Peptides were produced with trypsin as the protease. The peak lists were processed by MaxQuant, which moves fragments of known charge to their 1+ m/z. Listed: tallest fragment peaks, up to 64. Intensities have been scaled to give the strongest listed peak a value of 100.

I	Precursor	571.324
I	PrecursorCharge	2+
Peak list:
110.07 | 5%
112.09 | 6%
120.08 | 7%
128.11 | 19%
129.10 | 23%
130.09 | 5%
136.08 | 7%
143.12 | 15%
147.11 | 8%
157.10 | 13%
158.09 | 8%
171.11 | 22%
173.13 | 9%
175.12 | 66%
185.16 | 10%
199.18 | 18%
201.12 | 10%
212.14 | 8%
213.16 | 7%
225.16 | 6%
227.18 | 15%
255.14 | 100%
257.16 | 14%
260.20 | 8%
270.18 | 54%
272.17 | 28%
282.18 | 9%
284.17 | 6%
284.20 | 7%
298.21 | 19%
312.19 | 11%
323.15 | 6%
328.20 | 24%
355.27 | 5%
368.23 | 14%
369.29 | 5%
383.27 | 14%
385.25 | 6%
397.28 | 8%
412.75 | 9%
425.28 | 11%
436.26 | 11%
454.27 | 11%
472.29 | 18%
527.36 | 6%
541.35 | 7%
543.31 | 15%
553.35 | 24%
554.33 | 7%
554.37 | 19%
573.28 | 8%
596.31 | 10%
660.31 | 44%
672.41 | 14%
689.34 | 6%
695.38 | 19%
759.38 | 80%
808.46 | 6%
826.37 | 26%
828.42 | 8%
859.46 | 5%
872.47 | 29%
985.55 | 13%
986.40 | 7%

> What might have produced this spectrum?
1. GVLIVSAAM[Oxidation]HK (99%)

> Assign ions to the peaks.
110.07 Imm-H, 129.10 a2, 130.09 y1-NH3, 147.11 y1, 157.10 b2, 270.18 b3, 284.17 y2, 355.27 a4, 383.27 b4, 573.28 y5, 596.31 y6-CH4SO, 660.31 y6, 695.38 y7-CH4SO, 759.38 y7, 808.46 y8-CH4SO, 872.47 y8, 985.55 y9